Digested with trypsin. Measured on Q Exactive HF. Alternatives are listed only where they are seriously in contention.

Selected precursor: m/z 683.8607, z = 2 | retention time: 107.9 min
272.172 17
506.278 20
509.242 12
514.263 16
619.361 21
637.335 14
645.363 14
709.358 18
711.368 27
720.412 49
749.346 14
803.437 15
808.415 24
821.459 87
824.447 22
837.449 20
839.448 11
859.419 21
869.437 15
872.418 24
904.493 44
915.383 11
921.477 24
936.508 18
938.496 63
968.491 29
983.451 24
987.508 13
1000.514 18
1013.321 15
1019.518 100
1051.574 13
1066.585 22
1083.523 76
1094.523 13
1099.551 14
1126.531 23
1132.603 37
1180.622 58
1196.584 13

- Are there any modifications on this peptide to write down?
  Modified: yes (oxidation on M5).

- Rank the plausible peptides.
  VALDM(+15.99)TTLTVMR
Est. probability: 99%

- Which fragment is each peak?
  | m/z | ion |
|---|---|
| 506.278 | y4+ |
| 619.361 | y5+ +L |
| 720.412 | y6+ +T |
| 821.459 | y7+ +T |
| 968.491 | y8+ +M(+15.99) |
| 1083.523 | y9+ +D |
| 803.437 | y7-H2O+ |
| 904.493 | y8-CH4SO+ |
| 1019.518 | y9-CH4SO+ |
| 1132.603 | y10-CH4SO+ |
Probable co-eluting peptide: KKPNLEELNIYTVTM(+15.99)NK (3+, m/z 684.37): y4+ 509.242, y6+ 709.358, y7+ 872.418, y9+ 1099.551